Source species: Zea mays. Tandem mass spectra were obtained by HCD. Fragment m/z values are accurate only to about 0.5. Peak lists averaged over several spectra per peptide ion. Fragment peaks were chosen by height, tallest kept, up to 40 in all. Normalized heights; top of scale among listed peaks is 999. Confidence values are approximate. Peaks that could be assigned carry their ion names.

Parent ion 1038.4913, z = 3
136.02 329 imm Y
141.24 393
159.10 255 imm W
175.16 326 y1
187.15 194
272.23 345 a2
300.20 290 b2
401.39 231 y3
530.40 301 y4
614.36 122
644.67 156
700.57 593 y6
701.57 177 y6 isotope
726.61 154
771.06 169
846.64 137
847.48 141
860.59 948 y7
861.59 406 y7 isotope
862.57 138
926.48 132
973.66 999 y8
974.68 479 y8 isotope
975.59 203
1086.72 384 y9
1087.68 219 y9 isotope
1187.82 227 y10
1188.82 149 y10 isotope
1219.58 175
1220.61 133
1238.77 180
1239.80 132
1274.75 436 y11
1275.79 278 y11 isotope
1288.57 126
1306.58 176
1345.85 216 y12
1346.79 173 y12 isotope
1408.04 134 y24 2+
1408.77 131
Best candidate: IWPYESHMTEEDSYASTLLC(+57.02)GIELIR [highly likely]
PTMs: carbamidomethylation on C20; Monoisotopic mass: 3112.4522 Da; Bond coverage: 11 of 25